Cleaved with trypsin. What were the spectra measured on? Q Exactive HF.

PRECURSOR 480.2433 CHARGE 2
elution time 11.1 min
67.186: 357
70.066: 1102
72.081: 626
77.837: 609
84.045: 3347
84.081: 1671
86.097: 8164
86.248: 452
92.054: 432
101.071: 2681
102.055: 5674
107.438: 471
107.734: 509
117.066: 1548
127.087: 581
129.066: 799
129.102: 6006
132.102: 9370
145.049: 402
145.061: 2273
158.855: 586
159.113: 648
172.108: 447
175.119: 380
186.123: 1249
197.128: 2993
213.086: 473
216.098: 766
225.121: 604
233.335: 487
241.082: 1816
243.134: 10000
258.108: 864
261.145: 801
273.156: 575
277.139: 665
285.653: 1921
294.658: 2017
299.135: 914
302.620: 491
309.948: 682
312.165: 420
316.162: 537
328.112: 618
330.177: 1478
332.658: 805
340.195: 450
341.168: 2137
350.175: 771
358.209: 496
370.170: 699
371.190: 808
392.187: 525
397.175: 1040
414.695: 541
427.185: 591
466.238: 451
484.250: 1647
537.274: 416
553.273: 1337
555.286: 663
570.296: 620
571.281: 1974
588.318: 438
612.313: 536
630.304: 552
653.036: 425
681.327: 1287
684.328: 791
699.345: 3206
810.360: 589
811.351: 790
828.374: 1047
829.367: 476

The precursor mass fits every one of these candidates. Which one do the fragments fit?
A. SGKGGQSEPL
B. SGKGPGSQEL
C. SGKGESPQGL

Answer: B, SGKGPGSQEL.

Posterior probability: 99%
Annotation: 70.066 Imm-P; 84.045 Imm-E-H2O; 84.081 Imm-K-NH3; 86.097 Imm-L/I; 101.071 Imm-Q; 102.055 Imm-E; 117.066 a2; 132.102 y1; 145.061 b2; 186.123 internal-GK; 216.098 internal-SQ; 243.134 y2-H2O; 258.108 internal-QE; 261.145 y2; 273.156 b3; 277.139 b7-H2O++; 299.135 internal-GPGS; 312.165 b4-H2O; 330.177 b4; 340.195 internal-GKGP; 341.168 b8-H2O++; 350.175 b8++; 370.170 internal-PGSQ; 371.190 y3-H2O; 414.695 b9++; 466.238 b6-H2O; 484.250 b6; 553.273 b7-H2O; 571.281 b7; 630.304 y6; 681.327 b8-H2O; 699.345 b8; 811.351 b9-NH3; 828.374 b9